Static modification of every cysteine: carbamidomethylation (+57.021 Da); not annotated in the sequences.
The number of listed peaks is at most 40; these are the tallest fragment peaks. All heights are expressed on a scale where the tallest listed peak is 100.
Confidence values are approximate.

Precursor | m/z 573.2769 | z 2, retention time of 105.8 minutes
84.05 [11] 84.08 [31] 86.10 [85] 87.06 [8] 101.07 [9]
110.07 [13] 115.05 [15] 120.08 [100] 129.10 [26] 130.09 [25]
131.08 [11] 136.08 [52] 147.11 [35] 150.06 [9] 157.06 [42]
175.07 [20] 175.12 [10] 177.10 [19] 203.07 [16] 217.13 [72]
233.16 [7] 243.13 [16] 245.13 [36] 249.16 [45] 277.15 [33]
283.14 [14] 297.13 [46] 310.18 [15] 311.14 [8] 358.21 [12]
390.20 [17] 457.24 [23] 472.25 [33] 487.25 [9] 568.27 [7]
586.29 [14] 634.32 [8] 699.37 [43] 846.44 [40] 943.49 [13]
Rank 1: SDPFLEFYK
ID confidence: almost certain, 99%
Molecular formula: C56H76N10O16
Neutral mass: 1144.539 Da
Assigned peaks:
84.05	Imm-E-H2O
84.08	Imm-K-NH3
86.10	Imm-L/I
120.08	Imm-F
129.10	y1-H2O
130.09	y1-NH3
136.08	Imm-Y
147.11	y1
175.07	a2
203.07	b2
217.13	int PF-CO
243.13	int LE
245.13	int PF
283.14	int FY-CO
310.18	y2
311.14	int FY
358.21	int PFL
390.20	int FLE
457.24	y3
472.25	y7++
487.25	int PFLE
568.27	y4-H2O
586.29	y4
634.32	int PFLEF
699.37	y5
846.44	y6
943.49	y7

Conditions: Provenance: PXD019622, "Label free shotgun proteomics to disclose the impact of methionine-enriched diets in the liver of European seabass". Sample from Dicentrarchus labrax. Recorded for this sample: material: liver; time: 85 days of feeding. The protease used was trypsin. Mass spectrometer: Q Exactive.